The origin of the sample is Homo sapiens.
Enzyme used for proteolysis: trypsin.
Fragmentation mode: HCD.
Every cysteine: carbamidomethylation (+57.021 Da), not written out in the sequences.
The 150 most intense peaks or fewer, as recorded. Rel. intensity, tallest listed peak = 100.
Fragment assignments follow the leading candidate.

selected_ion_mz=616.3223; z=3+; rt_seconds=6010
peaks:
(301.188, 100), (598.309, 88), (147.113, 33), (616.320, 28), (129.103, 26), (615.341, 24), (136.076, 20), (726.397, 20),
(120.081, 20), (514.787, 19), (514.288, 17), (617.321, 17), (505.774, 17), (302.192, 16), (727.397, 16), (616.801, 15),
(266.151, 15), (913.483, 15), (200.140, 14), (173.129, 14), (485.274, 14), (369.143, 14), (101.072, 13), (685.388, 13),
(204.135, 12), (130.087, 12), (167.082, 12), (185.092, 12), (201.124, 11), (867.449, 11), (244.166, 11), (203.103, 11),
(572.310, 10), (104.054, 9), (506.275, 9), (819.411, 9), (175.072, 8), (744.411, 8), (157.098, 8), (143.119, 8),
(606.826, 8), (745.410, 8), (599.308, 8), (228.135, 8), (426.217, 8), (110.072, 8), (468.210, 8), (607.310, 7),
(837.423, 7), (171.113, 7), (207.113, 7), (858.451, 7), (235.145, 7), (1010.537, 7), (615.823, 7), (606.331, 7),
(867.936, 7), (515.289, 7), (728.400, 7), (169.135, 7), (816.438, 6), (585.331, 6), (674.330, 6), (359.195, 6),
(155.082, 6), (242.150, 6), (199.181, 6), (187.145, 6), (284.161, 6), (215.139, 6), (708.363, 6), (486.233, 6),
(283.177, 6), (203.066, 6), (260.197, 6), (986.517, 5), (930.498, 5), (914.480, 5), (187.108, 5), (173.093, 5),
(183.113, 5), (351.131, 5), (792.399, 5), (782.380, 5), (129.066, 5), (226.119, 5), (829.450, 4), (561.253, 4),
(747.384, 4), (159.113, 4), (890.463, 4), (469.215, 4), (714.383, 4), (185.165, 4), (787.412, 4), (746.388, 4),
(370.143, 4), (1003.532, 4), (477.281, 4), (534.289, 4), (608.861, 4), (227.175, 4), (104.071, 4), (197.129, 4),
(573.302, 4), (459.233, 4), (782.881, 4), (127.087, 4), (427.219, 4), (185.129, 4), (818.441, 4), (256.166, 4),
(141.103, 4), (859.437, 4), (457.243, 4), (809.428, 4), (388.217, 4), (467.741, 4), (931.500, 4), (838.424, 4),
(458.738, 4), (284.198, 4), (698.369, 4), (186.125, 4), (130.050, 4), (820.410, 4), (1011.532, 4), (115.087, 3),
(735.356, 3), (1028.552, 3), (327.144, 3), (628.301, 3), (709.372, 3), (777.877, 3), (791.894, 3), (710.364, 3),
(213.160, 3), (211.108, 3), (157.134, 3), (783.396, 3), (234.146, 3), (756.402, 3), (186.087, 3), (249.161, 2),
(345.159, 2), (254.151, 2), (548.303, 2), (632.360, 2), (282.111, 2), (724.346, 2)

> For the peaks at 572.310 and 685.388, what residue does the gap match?
A gap of 113.078 fits leucine or isoleucine (L/I), residue mass 113.084.

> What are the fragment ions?
- 147.113: y1+ +K
- 204.135: y2+ +G
- 301.188: y3+ +P
- 388.217: y4+ +S
- 485.274: y5+ +P
- 572.310: y6+ +S
- 685.388: y7+ +L
- 816.438: y8+ +M
- 913.483: y9+ +P
- 457.243: y9++
- 1010.537: y10+ +P
- 505.774: y10++
- 782.380: y16++
- 867.449: y18++ +GI
- 171.113: b2+ +LG
- 284.198: b3+ +I
- 837.423: b9+
- 467.741: b10++ +P
- 129.103: y1-H2O+
- 130.087: y1-NH3+
- 186.125: y2-H2O+
- 187.108: y2-NH3+
- 283.177: y3-H2O+
- 284.161: y3-NH3+
- 819.411: b9-H2O+
- 458.738: b10-H2O++
- 459.233: b10-NH3++
- 143.119: a2+
- 809.428: a9+
- 616.320: parent+++
- 104.054: M immonium
- 110.072: H immonium
- 302.192: y3+ iso1
- 506.275: y10++ iso1
- 782.881: y16++ iso1
- 820.410: b9-H2O+ iso1
- 838.424: b9+ iso1
- 914.480: y9+ iso1
- 1011.532: y10+ iso1

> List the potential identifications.
LGINGAHSSPPMLSPSPGK
Est. probability: 0.99

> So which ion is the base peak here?
m/z 301.188 is due to y3+, that is, the last 3 residues (PGK), charge 1+.

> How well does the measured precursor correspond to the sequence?
Taking 616.3208 as the calculated m/z, the error equals +2.4 ppm.

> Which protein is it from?
Unconventional myosin-XVB (MYO15B, Q96JP2), residues 2188 to 2206.